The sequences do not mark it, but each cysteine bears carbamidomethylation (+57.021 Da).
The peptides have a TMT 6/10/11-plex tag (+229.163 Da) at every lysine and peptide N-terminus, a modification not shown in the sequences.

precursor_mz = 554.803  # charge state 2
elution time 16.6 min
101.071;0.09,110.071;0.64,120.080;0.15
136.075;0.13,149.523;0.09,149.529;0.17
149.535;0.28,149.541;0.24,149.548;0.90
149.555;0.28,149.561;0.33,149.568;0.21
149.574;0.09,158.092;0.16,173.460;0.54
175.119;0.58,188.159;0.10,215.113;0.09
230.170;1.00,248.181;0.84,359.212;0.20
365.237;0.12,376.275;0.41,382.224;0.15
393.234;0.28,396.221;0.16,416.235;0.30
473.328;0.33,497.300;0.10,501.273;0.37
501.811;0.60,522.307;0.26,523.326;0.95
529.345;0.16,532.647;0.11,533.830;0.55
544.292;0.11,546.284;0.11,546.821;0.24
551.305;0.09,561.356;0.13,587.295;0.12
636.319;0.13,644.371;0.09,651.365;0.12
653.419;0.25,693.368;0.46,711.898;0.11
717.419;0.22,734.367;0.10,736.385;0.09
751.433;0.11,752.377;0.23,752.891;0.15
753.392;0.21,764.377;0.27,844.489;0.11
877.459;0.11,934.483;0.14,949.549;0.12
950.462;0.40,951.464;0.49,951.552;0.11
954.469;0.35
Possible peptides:
1. ADYGQLGR (highly likely)
PTMs: only the fixed ones
Formula: C45[13C]4H78N13[15N]O15
Theoretical neutral mass: 1107.5876 Da
Protein match: Secretion-regulating guanine nucleotide exchange factor (SERGEF, Q9UGK8)
Residues: 292-299
Organism: Homo sapiens
Order taken from the database: A1-D2, Y3-G4
Assigned peaks: intact tag (230.170), y1 (175.119), y6 (693.368), b2 (416.235), b5 (764.377), y1-NH3 (158.092), b7 (934.483), imm(Y) (136.075), b4 (636.319), b6 (877.459), precursor-NH3++ (546.284), imm(Q) (101.071), a3 (551.305), y2-NH3 (215.113), a5 (736.385)

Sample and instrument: Sample source (organism): Homo sapiens. Experimental condition: material: sperm from semen; clinical group: normal. Protein digestion was performed with trypsin. Fragment spectra were generated by HCD and measured on Orbitrap Fusion.